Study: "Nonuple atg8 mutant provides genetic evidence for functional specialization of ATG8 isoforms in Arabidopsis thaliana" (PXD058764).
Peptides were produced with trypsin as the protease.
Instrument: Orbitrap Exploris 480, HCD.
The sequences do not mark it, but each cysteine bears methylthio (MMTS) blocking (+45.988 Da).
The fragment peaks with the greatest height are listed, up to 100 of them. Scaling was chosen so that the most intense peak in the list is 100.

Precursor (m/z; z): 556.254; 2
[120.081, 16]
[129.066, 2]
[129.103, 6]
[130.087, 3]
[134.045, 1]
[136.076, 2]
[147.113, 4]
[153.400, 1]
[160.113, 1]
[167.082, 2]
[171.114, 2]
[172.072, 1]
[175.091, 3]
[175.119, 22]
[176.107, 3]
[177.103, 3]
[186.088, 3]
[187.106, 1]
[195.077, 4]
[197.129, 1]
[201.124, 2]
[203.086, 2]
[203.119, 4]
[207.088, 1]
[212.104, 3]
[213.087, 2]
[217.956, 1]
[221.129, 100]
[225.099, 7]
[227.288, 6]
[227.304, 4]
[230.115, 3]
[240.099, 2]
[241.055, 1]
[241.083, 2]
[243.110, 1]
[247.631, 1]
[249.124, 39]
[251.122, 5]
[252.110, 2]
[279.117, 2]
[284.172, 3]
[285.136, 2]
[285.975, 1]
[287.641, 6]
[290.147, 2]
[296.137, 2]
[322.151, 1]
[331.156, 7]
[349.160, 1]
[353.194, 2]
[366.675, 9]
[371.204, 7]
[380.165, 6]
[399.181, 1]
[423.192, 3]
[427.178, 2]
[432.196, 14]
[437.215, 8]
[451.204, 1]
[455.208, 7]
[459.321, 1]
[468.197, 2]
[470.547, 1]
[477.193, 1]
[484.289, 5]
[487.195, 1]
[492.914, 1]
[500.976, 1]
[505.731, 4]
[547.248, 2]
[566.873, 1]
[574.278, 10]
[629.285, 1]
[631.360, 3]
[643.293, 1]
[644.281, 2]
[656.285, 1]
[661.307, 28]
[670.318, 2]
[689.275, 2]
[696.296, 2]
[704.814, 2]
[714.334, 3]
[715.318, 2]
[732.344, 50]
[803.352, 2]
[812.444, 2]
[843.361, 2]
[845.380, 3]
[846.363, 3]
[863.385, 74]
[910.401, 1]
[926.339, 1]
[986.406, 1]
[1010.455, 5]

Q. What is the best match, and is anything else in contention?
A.
* TFMASHFDR 99%

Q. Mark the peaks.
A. 175.119 -> y1; 290.147 -> y2; 437.215 -> y3; 574.278 -> y4; 287.641 -> y4++; 661.307 -> y5; 331.156 -> y5++; 732.344 -> y6; 366.675 -> y6++; 863.385 -> y7; 432.196 -> y7++; 1010.455 -> y8; 505.731 -> y8++; 249.124 -> b2; 380.165 -> b3; 451.204 -> b4; 643.293 -> y5-H2O; 644.281 -> y5-NH3; 322.151 -> y5-H2O++; 714.334 -> y6-H2O; 715.318 -> y6-NH3; 845.380 -> y7-H2O; 846.363 -> y7-NH3; 423.192 -> y7-H2O++; 221.129 -> a2; 547.248 -> precursor-H2O++; 175.091 -> internal MA-CO; 203.086 -> internal MA; 207.088 -> internal SH-H2O; 225.099 -> internal SH; 251.122 -> internal FM-CO; 279.117 -> internal FM; 285.136 -> internal HF; 296.137 -> internal ASH; 427.178 -> internal MASH; 487.195 -> internal SHFD; 120.081 -> imm F

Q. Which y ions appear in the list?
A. y1, y2, y3, y4, y5, y6, y7 and y8.

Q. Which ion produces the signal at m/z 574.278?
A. That peak, m/z 574.278, is y4: the last 4 residues (HFDR), charge 1+.

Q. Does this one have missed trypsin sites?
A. None.

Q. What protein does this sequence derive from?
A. Ubiquitin-ribosomal protein eS31z fusion protein (RPS27AA, P59271), residues 130 to 138; it is shared, with other genes numbering 2.